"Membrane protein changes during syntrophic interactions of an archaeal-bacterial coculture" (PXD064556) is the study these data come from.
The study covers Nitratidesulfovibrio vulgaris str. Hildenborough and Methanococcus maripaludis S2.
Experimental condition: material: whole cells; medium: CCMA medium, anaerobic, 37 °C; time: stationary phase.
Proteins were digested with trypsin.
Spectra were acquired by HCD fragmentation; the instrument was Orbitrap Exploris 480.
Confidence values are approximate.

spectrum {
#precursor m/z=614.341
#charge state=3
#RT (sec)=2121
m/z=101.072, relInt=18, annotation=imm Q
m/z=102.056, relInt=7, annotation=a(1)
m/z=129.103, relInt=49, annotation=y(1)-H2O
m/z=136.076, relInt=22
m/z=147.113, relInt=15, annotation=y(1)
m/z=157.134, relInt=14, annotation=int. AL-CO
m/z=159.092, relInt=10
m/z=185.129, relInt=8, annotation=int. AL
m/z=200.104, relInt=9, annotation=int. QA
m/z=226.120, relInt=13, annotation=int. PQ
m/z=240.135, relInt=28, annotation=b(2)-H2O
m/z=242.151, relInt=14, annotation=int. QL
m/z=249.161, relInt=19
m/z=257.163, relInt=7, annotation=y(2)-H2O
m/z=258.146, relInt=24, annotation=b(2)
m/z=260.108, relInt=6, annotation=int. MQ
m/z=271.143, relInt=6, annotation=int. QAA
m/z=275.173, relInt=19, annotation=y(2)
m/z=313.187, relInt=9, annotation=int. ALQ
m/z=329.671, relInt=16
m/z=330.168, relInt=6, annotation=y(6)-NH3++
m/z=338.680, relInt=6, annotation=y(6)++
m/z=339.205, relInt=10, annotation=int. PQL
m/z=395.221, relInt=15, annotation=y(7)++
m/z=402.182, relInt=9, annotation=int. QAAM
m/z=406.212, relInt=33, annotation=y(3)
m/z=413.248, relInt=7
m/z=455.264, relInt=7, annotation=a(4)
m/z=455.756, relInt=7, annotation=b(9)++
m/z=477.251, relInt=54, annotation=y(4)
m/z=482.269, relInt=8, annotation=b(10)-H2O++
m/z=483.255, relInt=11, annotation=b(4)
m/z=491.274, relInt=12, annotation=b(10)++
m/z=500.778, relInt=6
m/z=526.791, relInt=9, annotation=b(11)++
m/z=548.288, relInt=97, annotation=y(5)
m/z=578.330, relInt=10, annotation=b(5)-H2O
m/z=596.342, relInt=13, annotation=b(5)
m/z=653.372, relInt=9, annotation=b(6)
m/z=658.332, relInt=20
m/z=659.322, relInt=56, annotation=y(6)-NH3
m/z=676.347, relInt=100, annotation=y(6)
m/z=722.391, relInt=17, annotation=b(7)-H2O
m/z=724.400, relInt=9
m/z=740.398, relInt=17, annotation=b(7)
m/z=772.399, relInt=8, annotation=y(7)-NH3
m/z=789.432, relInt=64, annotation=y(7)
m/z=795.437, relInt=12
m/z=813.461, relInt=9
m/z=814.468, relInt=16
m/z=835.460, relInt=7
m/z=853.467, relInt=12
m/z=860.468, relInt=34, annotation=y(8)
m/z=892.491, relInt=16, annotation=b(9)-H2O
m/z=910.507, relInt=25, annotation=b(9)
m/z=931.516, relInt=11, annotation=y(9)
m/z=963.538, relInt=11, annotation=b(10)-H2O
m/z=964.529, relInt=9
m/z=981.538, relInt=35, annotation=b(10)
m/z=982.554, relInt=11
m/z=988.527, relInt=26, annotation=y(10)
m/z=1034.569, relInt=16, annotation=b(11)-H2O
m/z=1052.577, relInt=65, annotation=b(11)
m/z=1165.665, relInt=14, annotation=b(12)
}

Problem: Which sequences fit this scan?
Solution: EKPQLGSLGAALQAAMQK, high

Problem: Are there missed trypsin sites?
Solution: There are none.

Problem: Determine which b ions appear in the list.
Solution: b2, b4, b5, b6, b7, b9, b10, b11 and b12.

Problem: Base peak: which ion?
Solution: m/z 676.347 corresponds to y(6), i.e. the last 6 residues (QAAMQK), charge 1+.

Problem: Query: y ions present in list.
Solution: y1, y2, y3, y4, y5, y6, y7, y8, y9 and y10.